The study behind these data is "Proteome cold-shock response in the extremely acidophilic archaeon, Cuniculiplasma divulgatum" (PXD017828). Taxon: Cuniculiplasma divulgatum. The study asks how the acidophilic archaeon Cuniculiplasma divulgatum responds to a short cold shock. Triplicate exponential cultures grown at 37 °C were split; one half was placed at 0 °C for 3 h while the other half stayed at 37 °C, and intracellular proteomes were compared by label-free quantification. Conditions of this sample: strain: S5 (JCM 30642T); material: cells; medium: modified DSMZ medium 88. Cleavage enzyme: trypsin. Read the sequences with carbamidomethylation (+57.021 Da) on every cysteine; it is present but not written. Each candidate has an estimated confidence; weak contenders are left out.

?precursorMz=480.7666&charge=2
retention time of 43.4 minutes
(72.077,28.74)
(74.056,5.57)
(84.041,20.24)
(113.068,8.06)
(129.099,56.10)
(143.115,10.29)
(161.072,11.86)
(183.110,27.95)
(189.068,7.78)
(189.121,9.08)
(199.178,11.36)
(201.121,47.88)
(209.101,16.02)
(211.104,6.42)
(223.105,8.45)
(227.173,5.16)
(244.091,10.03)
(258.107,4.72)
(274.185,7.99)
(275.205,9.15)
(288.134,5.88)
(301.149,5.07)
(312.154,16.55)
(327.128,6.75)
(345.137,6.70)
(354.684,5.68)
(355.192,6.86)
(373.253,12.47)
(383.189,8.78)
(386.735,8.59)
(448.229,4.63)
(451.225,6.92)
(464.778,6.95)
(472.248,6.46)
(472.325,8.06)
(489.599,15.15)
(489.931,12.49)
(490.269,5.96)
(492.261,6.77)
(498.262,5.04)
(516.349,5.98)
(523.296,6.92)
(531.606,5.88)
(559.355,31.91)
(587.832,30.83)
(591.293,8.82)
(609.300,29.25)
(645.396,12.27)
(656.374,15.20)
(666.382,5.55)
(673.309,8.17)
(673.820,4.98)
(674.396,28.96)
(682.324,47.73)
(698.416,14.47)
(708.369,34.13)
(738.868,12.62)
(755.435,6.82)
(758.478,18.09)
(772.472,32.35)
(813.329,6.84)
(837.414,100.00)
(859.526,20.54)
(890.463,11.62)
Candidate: GMVNSVVVR
How sure: confident
Alternatives: none in contention
Elemental formula: C40H73N13O12S | Mass error: -3.7 ppm | Explained intensity: 16% | Bonds covered: 6 of 8 | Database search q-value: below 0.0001 | From protein: 30S ribosomal protein S17 (CPM_1560, A0A1N5VY11) | Protein positions: 42-50
Ions assigned: 772.47: y(7) | 559.36: y(5) | 656.37: y(6)-NH3 | 373.25: y(3) | 161.07: a(2) | 386.74: y(7)++ | 472.33: y(4) | 274.19: y(2) | 189.07: b(2) | 755.44: y(7)-NH3 | 472.25: p-NH3++ | 288.13: b(3)